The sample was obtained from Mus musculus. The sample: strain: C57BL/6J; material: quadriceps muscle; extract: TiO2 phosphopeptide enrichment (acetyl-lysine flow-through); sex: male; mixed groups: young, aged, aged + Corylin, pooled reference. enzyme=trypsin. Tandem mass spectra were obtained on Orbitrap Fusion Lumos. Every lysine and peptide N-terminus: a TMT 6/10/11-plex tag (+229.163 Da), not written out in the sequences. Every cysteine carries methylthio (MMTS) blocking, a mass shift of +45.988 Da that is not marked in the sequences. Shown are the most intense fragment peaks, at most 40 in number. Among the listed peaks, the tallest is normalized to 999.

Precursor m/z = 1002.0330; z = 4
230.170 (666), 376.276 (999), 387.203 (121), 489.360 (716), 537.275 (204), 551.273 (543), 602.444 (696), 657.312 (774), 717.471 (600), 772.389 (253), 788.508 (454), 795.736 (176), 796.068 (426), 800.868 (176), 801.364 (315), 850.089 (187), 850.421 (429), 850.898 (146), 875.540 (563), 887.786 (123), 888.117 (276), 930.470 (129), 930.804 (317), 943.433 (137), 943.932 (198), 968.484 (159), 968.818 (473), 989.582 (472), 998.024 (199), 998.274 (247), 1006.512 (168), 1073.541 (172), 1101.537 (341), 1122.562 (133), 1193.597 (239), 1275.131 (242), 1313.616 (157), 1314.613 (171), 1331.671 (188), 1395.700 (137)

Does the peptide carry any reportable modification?
Yep: deamidation on Q1.

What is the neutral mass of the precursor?
That works out to 4004.103 Da: (m/z − 1.00728) × 4.

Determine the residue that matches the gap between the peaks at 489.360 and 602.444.
That is a gap of 113.084, so it matches leucine or isoleucine (L/I) (residue mass 113.084).

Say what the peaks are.
376.28 (y(1)), 489.36 (y(2)), 602.44 (y(3)), 717.47 (y(4)), 788.51 (y(5)), 875.54 (y(6)), 989.58 (y(7)), 387.20 (b(4)++), 1101.54 (b(7)), 551.27 (b(7)++), 1313.62 (b(9)), 657.31 (b(9)++), 800.87 (b(12)++), 943.43 (b(15)++), 795.74 (b(18)+++), 850.09 (b(19)+++), 887.79 (b(20)+++), 930.47 (b(21)+++), 968.48 (b(22)+++), 1073.54 (a(7)), 230.17 (intact tag), 796.07 (b(18)+++ M+1), 801.36 (b(12)++ M+1), 850.42 (b(19)+++ M+1), 888.12 (b(20)+++ M+1), 930.80 (b(21)+++ M+1), 943.93 (b(15)++ M+1), 968.82 (b(22)+++ M+1), 1314.61 (b(9) M+1)

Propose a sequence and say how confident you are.
1. Q[+0.9840]REEQAEPDGTEVADKAAYLQNLNSADLLK [high]
2. QREEQ[+0.9840]AEPDGTEVADKAAYLQNLNSADLLK [very low]

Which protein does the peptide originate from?
Myosin-1 (Myh1, Q5SX40), residues 371 to 400.